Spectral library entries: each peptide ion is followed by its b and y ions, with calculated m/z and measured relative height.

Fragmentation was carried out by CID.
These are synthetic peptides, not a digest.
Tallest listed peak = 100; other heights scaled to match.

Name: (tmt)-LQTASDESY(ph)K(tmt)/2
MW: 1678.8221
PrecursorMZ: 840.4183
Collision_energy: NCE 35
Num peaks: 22
343.254 61 b1
376.276 77 y1
471.313 82 b2
475.707 2 y5 2+
519.223 2 y6 2+
554.742 17 y7 2+
572.361 71 b3
605.266 6 y8 2+
619.305 22 y2
643.398 88 b4
669.295 5 y9 2+
706.337 86 y3
730.430 58 b5
845.457 100 b6
950.407 42 y5
974.499 71 b7
1037.439 95 y6
1061.531 20 b8
1108.476 60 y7
1209.524 63 y8
1304.561 38 b9
1337.582 3 y9

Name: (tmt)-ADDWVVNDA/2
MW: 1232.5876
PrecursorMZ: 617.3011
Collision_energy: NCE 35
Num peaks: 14
205.082 5 y2
301.207 6 b1
319.125 21 y3
416.234 4 b2
418.193 25 y4
517.262 13 y5
531.261 10 b3
703.341 6 y6
717.341 18 b4
816.409 100 b5
818.368 7 y7
915.477 66 b6
933.395 2 y8
1029.520 9 b7

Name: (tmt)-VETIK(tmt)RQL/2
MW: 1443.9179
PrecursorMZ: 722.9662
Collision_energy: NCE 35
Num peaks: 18
329.239 25 b1
387.263 1 y4 2+
416.262 7 y3
443.805 1 y5 2+
458.281 36 b2
494.329 45 y6 2+
515.339 13 b5 2+
558.851 12 y7 2+
559.329 22 b3
593.390 100 b6 2+
657.419 66 b7 2+
672.413 15 b4
773.519 15 y4
886.604 15 y5
987.651 43 y6
1029.671 10 b5
1116.694 39 y7
1185.772 1 b6

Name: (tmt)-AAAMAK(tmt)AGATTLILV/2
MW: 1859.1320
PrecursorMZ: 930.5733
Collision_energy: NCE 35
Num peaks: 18
443.282 2 b3
537.331 1 b7 2+
565.841 2 b8 2+
574.322 1 b4
601.360 4 b9 2+
643.916 2 y11 2+
645.359 1 b5
651.884 6 b10 2+
702.408 19 b11 2+
744.955 6 y13 2+
758.950 57 b12 2+
815.492 100 b13 2+
858.529 3 y9
872.034 62 b14 2+
1002.617 2 b6
1073.654 2 b7
1201.713 1 b9
1302.760 1 b10

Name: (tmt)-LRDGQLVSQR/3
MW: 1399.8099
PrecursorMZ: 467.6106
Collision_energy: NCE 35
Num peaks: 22
175.119 10 y1
250.181 2 b2 2+
303.178 2 y2
307.695 100 b3 2+
336.206 5 b4 2+
390.210 16 y3
400.235 17 b5 2+
451.738 19 y8 2+
456.777 17 b6 2+
489.278 20 y4
499.355 1 b2
506.311 21 b7 2+
529.789 1 y9 2+
549.827 11 b8 2+
602.362 13 y5
613.856 15 b9 2+
614.382 16 b3
671.404 2 b4
730.421 2 y6
787.442 36 y7
799.462 2 b5
912.546 2 b6

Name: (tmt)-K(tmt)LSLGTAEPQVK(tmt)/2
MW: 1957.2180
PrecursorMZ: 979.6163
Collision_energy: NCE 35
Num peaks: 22
376.276 25 y1
475.344 10 y2
529.852 1 b6 2+
587.428 19 b1
629.892 2 b8 2+
678.419 1 b9 2+
700.512 94 b2
742.448 4 b10 2+
787.544 10 b3
791.982 9 b11 2+
829.498 10 y5
900.535 62 y6
957.650 26 b5
1001.583 1 y7
1058.697 27 b6
1129.734 15 b7
1171.688 8 y9
1258.777 100 b8
1355.830 2 b9
1371.804 24 y11
1483.888 9 b10
1582.957 26 b11

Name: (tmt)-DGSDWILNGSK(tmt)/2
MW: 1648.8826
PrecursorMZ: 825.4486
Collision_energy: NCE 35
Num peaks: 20
345.197 12 b1
376.276 9 y1
402.219 3 b2
463.308 4 y2
489.251 5 b3
520.329 18 y3
604.278 100 b4
634.372 25 y4
747.456 41 y5
790.357 24 b5
860.540 15 y6
903.441 29 b6
1016.525 16 b7
1046.620 71 y7
1130.568 11 b8
1161.646 4 y8
1187.589 3 b9
1248.679 2 y9
1274.621 4 b10
1305.700 12 y10

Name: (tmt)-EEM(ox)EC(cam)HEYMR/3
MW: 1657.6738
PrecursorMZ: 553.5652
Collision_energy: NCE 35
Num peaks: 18
175.119 14 y1
359.213 14 b1
368.166 57 y5 2+
448.181 100 y6 2+
469.223 57 y3
488.255 29 b2
512.702 29 y7 2+
531.215 57 b6 2+
586.220 14 y8 2+
595.736 43 b7 2+
598.265 86 y4
635.291 29 b3
677.268 43 b8 2+
735.324 57 y5
742.788 43 b9 2+
764.333 57 b4
895.355 14 y6
924.364 14 b5

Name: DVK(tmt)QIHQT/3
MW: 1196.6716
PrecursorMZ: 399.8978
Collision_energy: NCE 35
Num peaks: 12
215.103 3 b2
248.124 3 y2
286.684 3 b3 2+
313.666 2 y5 2+
350.713 4 b4 2+
385.183 100 y3
407.255 2 b5 2+
475.785 5 b6 2+
492.295 14 y6 2+
498.267 4 y4
539.814 2 b7 2+
626.326 2 y5

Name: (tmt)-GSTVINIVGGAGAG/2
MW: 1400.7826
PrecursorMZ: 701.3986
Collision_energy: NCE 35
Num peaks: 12
389.178 43 y6
488.246 36 y7
574.340 14 b4
601.330 21 y8
715.373 14 y9
801.467 14 b6
828.457 14 y10
914.551 57 b7
927.526 14 y11
1013.619 100 b8
1070.641 21 b9
1127.662 21 b10